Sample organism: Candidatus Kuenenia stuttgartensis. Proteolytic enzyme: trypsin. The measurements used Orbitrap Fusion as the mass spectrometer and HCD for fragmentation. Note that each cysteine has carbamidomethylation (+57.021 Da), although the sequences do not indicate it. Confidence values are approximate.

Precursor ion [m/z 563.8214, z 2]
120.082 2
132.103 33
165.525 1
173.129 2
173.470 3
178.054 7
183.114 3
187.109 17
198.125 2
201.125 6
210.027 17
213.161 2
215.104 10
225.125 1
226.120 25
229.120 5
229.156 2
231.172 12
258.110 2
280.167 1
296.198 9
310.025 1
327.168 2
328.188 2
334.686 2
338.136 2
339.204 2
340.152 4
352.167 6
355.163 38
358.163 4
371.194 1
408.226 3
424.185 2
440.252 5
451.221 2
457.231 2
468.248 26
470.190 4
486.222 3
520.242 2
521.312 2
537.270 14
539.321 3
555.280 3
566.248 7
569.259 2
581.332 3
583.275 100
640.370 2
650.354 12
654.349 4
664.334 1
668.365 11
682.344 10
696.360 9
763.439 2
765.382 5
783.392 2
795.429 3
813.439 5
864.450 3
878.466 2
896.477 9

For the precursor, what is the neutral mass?
With 1.00728 as the proton mass, (m/z − 1.00728) × 2 = 1125.628 Da.

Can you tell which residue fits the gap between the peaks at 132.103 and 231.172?
The residue matching the gap of 99.069 is valine (V), residue mass 99.068.

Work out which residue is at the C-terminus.
L/I, that is, leucine or isoleucine.

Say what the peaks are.
132.10 y1+ +L, 231.17 y2+ +V, 813.44 y7+, 201.13 b2+ +IS, 539.32 b5+ +IPQ, 668.37 b6+ +E, 896.48 b8+ +ID, 213.16 y2-H2O+, 328.19 y3-H2O+, 795.43 y7-H2O+, 183.11 b2-H2O+, 296.20 b3-H2O+, 521.31 b5-H2O+, 650.35 b6-H2O+, 763.44 b7-H2O+, 878.47 b8-H2O+, 173.13 a2+, 640.37 a6+, 339.20 internal IPQ, 340.15 internal EID-H2O, 355.16 internal PQE, 358.16 internal EID, 371.19 internal QEI, 457.23 internal EIDV, 468.25 internal IPQE, 486.22 internal QEID, 583.28 internal PQEID, 682.34 internal PQEIDV

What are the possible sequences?
ISIPQEIDVL
Assignment confidence: confident

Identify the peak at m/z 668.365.
m/z: 668.365 | Ion: b6+ | Description: the first 6 residues (ISIPQE), charge 1+